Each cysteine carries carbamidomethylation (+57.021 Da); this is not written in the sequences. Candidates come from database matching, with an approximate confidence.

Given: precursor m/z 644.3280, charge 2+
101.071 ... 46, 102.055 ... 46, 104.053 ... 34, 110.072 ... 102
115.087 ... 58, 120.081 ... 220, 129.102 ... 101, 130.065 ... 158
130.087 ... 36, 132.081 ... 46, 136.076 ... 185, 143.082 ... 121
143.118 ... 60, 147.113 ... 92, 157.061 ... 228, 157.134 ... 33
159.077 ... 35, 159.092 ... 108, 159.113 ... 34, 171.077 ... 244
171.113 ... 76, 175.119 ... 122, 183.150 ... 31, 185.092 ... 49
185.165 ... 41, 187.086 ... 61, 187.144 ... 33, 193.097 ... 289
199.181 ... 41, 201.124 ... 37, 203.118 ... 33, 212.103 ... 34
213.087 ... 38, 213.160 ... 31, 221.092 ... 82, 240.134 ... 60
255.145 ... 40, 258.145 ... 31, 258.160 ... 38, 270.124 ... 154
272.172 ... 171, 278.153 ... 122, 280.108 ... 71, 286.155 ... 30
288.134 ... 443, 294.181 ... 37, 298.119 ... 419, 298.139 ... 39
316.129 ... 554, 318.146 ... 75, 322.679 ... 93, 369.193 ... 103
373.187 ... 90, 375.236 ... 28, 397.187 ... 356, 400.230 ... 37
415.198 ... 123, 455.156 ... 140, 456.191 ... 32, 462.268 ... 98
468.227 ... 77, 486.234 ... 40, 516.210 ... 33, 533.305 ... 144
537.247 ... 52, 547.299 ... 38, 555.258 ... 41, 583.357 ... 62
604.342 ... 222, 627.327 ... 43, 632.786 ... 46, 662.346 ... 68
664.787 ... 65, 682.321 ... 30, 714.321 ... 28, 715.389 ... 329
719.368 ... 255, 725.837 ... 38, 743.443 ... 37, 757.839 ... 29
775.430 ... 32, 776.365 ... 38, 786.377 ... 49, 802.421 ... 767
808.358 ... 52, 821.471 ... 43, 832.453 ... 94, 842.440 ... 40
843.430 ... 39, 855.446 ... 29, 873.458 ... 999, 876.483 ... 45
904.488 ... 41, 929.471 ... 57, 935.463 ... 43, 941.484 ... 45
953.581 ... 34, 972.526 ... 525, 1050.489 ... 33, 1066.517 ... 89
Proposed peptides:
* EWVASAPFQPR - 99%
Formula: C60H86N16O16
Precursor error: +0.5 ppm
Source protein: Phosphoenolpyruvate synthase (ppsA, Q0KA33)
Residues: 94-104
Measured neutral mass: 1286.641 Da
Interpreted peaks: 175.119 y1, 272.172 y2, 400.230 y3, 547.299 y4, 322.679 y5(2+), 715.389 y6, 802.421 y7, 873.458 y8, 972.526 y9, 316.129 b2, 415.198 b3, 486.234 b4, 255.145 y2-17, 627.327 y5-17, 855.446 y8-18, 298.119 b2-18, 397.187 b3-18, 468.227 b4-18, 555.258 b5-18, 102.055 a1, 288.134 a2, 143.118 int VA-28, 159.077 int AS, 171.113 int VA, 240.134 int VAS-18, 258.145 int VAS, 258.160 int WV-28, 286.155 int WV, 373.187 int PFQ, 101.071 imm Q, 120.081 imm F, 159.092 imm W

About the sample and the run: Material from Cupriavidus necator H16 was analysed. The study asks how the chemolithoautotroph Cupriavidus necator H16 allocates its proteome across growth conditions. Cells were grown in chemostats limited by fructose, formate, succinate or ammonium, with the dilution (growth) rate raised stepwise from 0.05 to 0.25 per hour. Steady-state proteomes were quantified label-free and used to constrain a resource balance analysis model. Recorded for this sample: strain: H16 (DSM 428); genome: GCA_000009285.2; material: whole cells; setting: chemostat steady state; medium: minimal medium, ammonium limitation (fructose carbon source); dilution rate: 0.20 per hour. The sample was digested using trypsin. Instrument and fragmentation method: Q Exactive HF, HCD.